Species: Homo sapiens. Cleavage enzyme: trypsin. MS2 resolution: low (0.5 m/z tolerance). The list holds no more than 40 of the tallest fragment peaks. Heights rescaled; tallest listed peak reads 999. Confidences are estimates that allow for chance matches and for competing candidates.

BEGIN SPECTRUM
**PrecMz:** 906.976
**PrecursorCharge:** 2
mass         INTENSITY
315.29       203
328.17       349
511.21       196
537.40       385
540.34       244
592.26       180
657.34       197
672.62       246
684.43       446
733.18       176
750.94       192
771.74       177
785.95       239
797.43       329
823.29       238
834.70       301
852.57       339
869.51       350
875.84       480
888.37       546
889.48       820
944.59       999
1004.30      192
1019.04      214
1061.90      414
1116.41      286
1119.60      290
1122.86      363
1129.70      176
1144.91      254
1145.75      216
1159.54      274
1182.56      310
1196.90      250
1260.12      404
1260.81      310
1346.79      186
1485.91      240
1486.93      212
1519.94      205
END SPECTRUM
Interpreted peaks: 537.40 [y4] | 684.43 [y5] | 797.43 [y6] | 944.59 [y7] | 1485.91 [y12] | 328.17 [b3] | 869.51 [b8] | 1129.70 [b10] | 1519.94 [b13] | 1486.93 [y12 13C]
Likeliest peptide: DLVLIDSLFIM(ox)DQFK
Match probability: 99%
PTMs: oxidation on M11
Molecular formula: C84H133N17O25S
Intensity explained: 30%
Cleavages seen: 6 of 14
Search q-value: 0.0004
Protein: E1A-binding protein p400 (EP400, Q96L91)
Residues: 1028-1042
Taxon: Homo sapiens
Neutral mass: 1811.937 Da
Stretches of unproven order: D1-V3, L4-L8, D12-Q13, F14-K15